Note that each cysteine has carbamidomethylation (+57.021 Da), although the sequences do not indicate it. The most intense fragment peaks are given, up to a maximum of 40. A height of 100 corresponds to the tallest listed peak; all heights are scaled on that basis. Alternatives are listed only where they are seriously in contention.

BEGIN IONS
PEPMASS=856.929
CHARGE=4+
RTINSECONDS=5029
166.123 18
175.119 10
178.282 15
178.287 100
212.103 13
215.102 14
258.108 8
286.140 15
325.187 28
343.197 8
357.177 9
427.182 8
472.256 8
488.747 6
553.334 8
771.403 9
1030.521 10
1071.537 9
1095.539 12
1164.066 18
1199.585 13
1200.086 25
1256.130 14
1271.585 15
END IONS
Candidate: VDAAIEESVIAHMNELLIALSDDAELSREDR 0.90
PTMs: none | Share of listed intensity explained: 35% | Bond coverage: 8 of 30 | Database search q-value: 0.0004 | From protein: Uncharacterized protein YdcY (ydcY, P64457) | Taxon: Escherichia coli | Measured neutral mass: 3423.687 Da | Residues the ladder does not order: V1-D2, I5-V9, M13-D30
Peak annotations:
ion	m/z
y1	175.119
y19 2+	1095.539
y20 2+	1164.066
y21 2+	1199.585
y22 2+	1256.130
b2	215.102
b3	286.140
b4	357.177
int DAA	258.108
y21 2+ isotope	1200.086

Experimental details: The sample analysed here came from Escherichia coli. Sample conditions: run type: fraction series; strain: K12; material: affinity pull-down eluate from cell lysate; genotype: SPA-tagged nusG; treatment: anti-FLAG pull-down, bait NusG; extract: sulfo-SDA crosslinked tryptic peptides, peptide size exclusion fraction; fraction: SEC fraction 06. The enzyme used for digestion was trypsin. Spectra were acquired on Orbitrap Fusion Lumos.